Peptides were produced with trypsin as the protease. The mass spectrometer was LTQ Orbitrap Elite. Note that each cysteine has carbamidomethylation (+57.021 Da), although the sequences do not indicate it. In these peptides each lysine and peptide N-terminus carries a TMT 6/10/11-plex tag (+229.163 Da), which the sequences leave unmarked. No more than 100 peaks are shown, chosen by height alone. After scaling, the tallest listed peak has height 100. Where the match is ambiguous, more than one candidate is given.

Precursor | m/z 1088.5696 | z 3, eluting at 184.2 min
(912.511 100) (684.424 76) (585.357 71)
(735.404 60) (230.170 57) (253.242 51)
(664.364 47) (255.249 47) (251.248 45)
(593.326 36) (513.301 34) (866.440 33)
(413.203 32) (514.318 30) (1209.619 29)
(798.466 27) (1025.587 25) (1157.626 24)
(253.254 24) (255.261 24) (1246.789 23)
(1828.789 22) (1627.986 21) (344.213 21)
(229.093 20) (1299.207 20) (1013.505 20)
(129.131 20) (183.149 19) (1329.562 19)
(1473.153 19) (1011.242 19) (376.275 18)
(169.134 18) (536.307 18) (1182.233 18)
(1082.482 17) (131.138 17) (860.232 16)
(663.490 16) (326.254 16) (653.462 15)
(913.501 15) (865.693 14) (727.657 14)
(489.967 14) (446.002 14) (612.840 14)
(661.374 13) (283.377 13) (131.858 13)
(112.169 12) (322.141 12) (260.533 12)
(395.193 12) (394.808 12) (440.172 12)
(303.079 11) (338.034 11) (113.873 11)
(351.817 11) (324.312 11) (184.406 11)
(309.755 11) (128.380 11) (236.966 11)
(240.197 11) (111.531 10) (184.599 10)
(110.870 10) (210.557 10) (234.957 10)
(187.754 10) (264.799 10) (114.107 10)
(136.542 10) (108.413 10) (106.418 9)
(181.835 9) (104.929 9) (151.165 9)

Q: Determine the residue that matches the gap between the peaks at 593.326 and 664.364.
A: Gap of 71.038 observed, consistent with residue mass 71.037 for alanine (A).

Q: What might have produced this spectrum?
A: NVAAVGGNIMTASPISDLNPVFMAAGCK, 0.99

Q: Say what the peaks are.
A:
| m/z | ion |
|---|---|
| 129.131 | reporter |
| 131.138 | reporter |
| 229.093 | int. GGN |
| 230.170 | whole tag |
| 344.213 | b(1) |
| 376.275 | y(1) |
| 413.203 | int. PISD |
| 514.318 | b(3) |
| 536.307 | y(2) |
| 585.357 | b(4) |
| 593.326 | y(3) |
| 664.364 | y(4) |
| 684.424 | b(5) |
| 735.404 | y(5) |
| 798.466 | b(7) |
| 866.440 | y(6) |
| 912.511 | b(8) |
| 1013.505 | y(7) |
| 1025.587 | b(9) |
| 1209.619 | y(9) |

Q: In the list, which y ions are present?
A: y1, y2, y3, y4, y5, y6, y7 and y9.

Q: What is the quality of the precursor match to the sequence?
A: Error -1.5 ppm vs. calculated m/z 1088.5712.

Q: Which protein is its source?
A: Xanthine dehydrogenase/oxidase (A0A3Q2CXN6), residues 362 to 389.